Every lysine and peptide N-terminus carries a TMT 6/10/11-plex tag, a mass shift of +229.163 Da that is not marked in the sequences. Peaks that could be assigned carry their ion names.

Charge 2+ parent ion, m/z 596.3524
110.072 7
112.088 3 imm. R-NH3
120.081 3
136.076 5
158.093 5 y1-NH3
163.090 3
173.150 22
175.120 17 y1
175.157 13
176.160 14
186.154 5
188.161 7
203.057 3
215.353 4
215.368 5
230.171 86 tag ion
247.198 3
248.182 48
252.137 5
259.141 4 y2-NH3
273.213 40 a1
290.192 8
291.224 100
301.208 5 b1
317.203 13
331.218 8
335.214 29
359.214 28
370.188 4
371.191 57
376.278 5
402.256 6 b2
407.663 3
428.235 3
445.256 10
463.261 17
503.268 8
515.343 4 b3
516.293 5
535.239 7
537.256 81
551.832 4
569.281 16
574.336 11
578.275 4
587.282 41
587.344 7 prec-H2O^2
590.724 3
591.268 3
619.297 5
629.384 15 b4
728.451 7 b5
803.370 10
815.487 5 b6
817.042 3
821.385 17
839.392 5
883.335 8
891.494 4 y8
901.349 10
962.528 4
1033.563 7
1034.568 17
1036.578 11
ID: ATLNVSTTR
Match probability: 90%
Runners-up: none in contention
Mods: only the fixed ones
Calculated mass: 1190.6822 Da
Error: +6.8 ppm
Bond coverage: 7 of 8
Protein match: Ankyrin repeat domain-containing protein 10 (ANKRD10, Q9NXR5)
Protein positions: 82-90
Observed mass: 1190.690 Da

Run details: Sample: Homo sapiens. MHC class I peptides immunoprecipitated with heavy-labelled hipMHC standards added, size-exclusion filtered, TMT 6-plex labelled, SP3 cleanup; C18 trap and analytical capillary column, Q Exactive HF-X. Experimental condition: strain: SK-MEL-28; material: cultured cells; extract: MHC class I immunoprecipitated peptides. Proteins were digested with trypsin. Spectra were acquired by HCD fragmentation.